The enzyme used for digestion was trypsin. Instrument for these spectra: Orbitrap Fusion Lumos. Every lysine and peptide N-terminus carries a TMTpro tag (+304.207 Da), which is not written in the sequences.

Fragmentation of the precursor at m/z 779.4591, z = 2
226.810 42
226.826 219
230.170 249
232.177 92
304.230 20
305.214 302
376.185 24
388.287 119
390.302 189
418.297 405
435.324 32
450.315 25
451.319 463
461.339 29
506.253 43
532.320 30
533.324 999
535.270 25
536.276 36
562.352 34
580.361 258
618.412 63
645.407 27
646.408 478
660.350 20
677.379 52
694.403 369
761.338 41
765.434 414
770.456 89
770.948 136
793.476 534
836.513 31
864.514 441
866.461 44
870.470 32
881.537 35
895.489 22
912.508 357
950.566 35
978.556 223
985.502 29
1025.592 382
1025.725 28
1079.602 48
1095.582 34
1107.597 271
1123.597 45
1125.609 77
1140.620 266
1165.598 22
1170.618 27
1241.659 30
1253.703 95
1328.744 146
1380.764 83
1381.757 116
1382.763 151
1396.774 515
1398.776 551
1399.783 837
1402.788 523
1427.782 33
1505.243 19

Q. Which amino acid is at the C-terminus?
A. Lysine, K.

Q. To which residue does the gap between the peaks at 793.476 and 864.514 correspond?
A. Taking the difference yields 71.038, in agreement with alanine (A), residue mass 71.037.

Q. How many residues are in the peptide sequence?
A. 8 residues in total.

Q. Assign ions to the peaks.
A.
305.214 cleaved tag
376.185 internal DLF
390.302 a1+
418.297 b1+
451.319 y1+
533.324 b2+
562.352 y2-H2O+
580.361 y2+
618.412 a3+
646.408 b3+
677.379 y3-NH3+
694.403 y3+
765.434 y4+
770.456 precursor-H2O++
770.948 precursor-NH3++
793.476 b4+
836.513 a5+
864.514 b5+
895.489 y5-NH3+
912.508 y5+
950.566 a6+
978.556 b6+
1025.592 y6+
1079.602 a7+
1107.597 b7+
1123.597 y7-NH3+
1140.620 y7+

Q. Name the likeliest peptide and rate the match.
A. LDLFANEK
Certainty: 0.99

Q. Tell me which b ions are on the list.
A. b1, b2, b3, b4, b5, b6 and b7.